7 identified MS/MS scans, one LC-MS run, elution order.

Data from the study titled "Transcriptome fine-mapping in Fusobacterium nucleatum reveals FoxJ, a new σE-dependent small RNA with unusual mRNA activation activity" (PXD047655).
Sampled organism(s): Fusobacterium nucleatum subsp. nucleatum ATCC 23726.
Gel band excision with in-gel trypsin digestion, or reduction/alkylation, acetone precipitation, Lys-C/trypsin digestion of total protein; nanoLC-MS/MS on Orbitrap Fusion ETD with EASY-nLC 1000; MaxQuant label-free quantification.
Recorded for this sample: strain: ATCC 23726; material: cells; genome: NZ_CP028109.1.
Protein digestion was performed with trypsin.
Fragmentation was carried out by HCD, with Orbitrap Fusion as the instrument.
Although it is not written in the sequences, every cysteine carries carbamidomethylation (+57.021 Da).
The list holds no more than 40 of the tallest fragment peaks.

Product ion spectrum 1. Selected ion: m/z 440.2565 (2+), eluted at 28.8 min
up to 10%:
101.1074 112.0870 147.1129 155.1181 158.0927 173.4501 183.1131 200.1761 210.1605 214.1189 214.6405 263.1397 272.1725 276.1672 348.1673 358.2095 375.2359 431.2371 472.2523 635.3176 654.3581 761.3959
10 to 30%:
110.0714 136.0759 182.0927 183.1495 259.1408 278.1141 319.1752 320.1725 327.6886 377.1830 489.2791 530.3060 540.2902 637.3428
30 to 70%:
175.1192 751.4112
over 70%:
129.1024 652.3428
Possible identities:
1. KVYNVTR	0.99
Elemental formula: C39H66N12O11 | Explained intensity: 55% | Protein's organism: Fusobacterium nucleatum
Peak annotations:
| m/z | ion |
|---|---|
| 175.1192 | y1 +R |
| 276.1672 | y2 +T |
| 375.2359 | y3 +V |
| 489.2791 | y4 +N |
| 652.3428 | y5 +Y |
| 751.4112 | y6 +V |
| 158.0927 | y1-NH3 |
| 259.1408 | y2-NH3 |
| 358.2095 | y3-NH3 |
| 472.2523 | y4-NH3 |
| 635.3176 | y5-NH3 |
| 210.1605 | b2-H2O |
| 101.1074 | a1 |
| 200.1761 | a2 |
| 214.1189 | internal-NV |
| 263.1397 | internal-VY |
| 278.1141 | internal-YN |
| 377.1830 | internal-VYN |
| 112.0870 | Imm-R-NH3 |
| 136.0759 | Imm-Y |

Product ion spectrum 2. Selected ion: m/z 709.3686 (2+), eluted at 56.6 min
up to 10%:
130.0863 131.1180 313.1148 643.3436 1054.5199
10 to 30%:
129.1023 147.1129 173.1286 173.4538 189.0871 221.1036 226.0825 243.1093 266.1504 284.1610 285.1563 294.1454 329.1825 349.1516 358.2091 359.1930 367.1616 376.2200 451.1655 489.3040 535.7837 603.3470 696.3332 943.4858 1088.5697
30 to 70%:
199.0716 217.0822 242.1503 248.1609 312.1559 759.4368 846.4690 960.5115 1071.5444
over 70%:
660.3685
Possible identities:
1. ESIQNSVGNLQTK	0.99
Elemental formula: C58H100N18O23 | Explained intensity: 80% | Protein's organism: Fusobacterium nucleatum
Peak annotations:
| m/z | ion |
|---|---|
| 147.1129 | y1 +K |
| 248.1609 | y2 +T |
| 376.2200 | y3 +Q |
| 489.3040 | y4 +L |
| 603.3470 | y5 +N |
| 660.3685 | y6 +G |
| 759.4368 | y7 +V |
| 846.4690 | y8 +S |
| 960.5115 | y9 +N |
| 1088.5697 | y10 +Q |
| 217.0822 | b2 +ES |
| 129.1023 | y1-H2O |
| 130.0863 | y1-NH3 |
| 358.2091 | y3-H2O |
| 359.1930 | y3-NH3 |
| 643.3436 | y6-NH3 |
| 943.4858 | y9-NH3 |
| 1071.5444 | y10-NH3 |
| 535.7837 | y10-H2O^2 |
| 199.0716 | b2-H2O |
| 312.1559 | b3-H2O |
| 189.0871 | a2 |
| 242.1503 | internal-IQ |
| 243.1093 | internal-QN |
| 285.1563 | internal-GNL |
| 329.1825 | internal-SIQ |

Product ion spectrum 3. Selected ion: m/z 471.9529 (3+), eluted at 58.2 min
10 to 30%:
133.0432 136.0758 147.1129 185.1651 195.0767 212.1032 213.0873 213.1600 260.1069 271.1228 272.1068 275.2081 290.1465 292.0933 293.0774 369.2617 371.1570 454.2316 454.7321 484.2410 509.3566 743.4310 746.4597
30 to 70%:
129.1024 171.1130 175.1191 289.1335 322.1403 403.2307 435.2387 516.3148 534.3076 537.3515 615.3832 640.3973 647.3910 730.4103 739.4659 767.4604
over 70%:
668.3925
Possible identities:
1. VIRPAMVIVCKK	0.99
Elemental formula: C63H116N18O14S2 | Explained intensity: 53% | Protein's organism: Fusobacterium nucleatum
Peak annotations:
| m/z | ion |
|---|---|
| 147.1129 | y1 +K |
| 275.2081 | y2 +K |
| 435.2387 | y3 +C |
| 534.3076 | y4 +V |
| 647.3910 | y5 +I |
| 746.4597 | y6 +V |
| 213.1600 | b2 +VI |
| 369.2617 | b3 +R |
| 537.3515 | b5 +PA |
| 668.3925 | b6 +M |
| 767.4604 | b7 +V |
| 129.1024 | y1-H2O |
| 185.1651 | a2 |
| 509.3566 | a5 |
| 640.3973 | a6 |
| 739.4659 | a7 |
| 133.0432 | Imm-C(cam) |

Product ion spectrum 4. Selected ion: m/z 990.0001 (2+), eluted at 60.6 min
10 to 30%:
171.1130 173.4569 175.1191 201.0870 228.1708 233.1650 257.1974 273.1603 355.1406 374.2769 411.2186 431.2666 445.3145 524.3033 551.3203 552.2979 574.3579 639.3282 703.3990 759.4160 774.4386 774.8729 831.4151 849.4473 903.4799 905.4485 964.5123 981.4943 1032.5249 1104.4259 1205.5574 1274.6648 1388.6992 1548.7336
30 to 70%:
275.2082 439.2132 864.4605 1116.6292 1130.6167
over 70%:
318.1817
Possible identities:
1. GLFLCNNKEEAEEAVKK	0.99
Elemental formula: C85H139N23O29S | Explained intensity: 56% | Protein's organism: Fusobacterium nucleatum
Peak annotations:
| m/z | ion |
|---|---|
| 275.2082 | y2 +KK |
| 374.2769 | y3 +V |
| 445.3145 | y4 +A |
| 574.3579 | y5 +E |
| 703.3990 | y6 +E |
| 774.4386 | y7 +A |
| 903.4799 | y8 +E |
| 1032.5249 | y9 +E |
| 1274.6648 | y11 +NK |
| 1388.6992 | y12 +N |
| 1548.7336 | y13 +C |
| 774.8729 | y13^2 |
| 831.4151 | y14^2 +L |
| 171.1130 | b2 +GL |
| 318.1817 | b3 +F |
| 431.2666 | b4 +L |
| 1205.5574 | b10 |
| 257.1974 | y2-H2O |
| 981.4943 | p-NH3^2 |
| 201.0870 | internal-EA |
| 228.1708 | internal-VK |

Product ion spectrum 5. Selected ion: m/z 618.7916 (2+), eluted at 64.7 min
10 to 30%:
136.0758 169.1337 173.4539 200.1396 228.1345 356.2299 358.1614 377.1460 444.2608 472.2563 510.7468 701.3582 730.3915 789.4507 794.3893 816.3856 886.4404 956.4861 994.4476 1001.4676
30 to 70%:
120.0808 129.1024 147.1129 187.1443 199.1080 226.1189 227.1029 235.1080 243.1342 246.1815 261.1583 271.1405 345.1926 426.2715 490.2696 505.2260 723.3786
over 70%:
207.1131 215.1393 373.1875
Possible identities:
1. LEDFNIDENK	0.99
Elemental formula: C53H81N13O21 | Explained intensity: 30% | Protein's organism: Fusobacterium nucleatum
Peak annotations:
| m/z | ion |
|---|---|
| 147.1129 | y1 +K |
| 261.1583 | y2 +N |
| 994.4476 | y8 |
| 243.1342 | b2 +LE |
| 358.1614 | b3 +D |
| 505.2260 | b4 +F |
| 129.1024 | y1-H2O |
| 215.1393 | a2 |
| 377.1460 | internal-DFN |
| 120.0808 | Imm-F |

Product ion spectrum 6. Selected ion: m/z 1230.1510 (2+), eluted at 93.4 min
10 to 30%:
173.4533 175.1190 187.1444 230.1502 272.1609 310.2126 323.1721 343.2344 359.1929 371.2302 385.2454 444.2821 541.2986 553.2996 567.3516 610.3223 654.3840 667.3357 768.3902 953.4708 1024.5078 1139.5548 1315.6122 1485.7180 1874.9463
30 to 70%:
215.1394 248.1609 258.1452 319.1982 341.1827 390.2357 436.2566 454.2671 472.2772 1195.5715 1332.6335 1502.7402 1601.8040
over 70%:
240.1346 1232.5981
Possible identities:
1. GSIITLSSVVGLHGNAGQTNYAATK	0.99
Elemental formula: C106H175N31O36 | Explained intensity: 72% | Protein's organism: Fusobacterium nucleatum
Peak annotations:
| m/z | ion |
|---|---|
| 248.1609 | y2 +TK |
| 319.1982 | y3 +A |
| 390.2357 | y4 +A |
| 553.2996 | y5 +Y |
| 667.3357 | y6 +N |
| 768.3902 | y7 +T |
| 953.4708 | y9 +GQ |
| 1024.5078 | y10 +A |
| 1195.5715 | y12 +GN |
| 1332.6335 | y13 +H |
| 1502.7402 | y15 +GL |
| 1601.8040 | y16 +V |
| 1874.9463 | y19 +SSV |
| 258.1452 | b3 +GSI |
| 371.2302 | b4 +I |
| 472.2772 | b5 +T |
| 1315.6122 | y13-NH3 |
| 1485.7180 | y15-NH3 |
| 240.1346 | b3-H2O |
| 454.2671 | b5-H2O |
| 567.3516 | b6-H2O |
| 654.3840 | b7-H2O |
| 230.1502 | a3 |
| 343.2344 | a4 |
| 444.2821 | a5 |
| 187.1444 | internal-IT-CO |
| 215.1394 | internal-IT |

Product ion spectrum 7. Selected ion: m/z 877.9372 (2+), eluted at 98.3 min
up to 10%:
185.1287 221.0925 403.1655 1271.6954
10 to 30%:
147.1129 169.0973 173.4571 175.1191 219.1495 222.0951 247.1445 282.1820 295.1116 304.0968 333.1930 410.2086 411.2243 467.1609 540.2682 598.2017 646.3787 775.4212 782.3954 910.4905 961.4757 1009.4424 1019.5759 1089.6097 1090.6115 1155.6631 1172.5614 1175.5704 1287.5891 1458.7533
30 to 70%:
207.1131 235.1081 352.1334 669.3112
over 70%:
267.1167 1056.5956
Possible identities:
1. FVYAVDVGTNQLDWK	0.90
Elemental formula: C82H119N19O24 | Explained intensity: 14% | Protein's organism: Fusobacterium nucleatum
Peak annotations:
| m/z | ion |
|---|---|
| 147.1129 | y1 +K |
| 333.1930 | y2 +W |
| 961.4757 | y8 |
| 1175.5704 | y10 +DV |
| 247.1445 | b2 +FV |
| 410.2086 | b3 +Y |
| 219.1495 | a2 |
Probable co-eluting peptide: MYGMDVPALEEELKK (2+, m/z 876.93): b2 295.1116, b3 352.1334, b5 598.2017, y5 646.3787, y6 775.4212, y9 1056.5956, y10 1155.6631, y13 1458.7533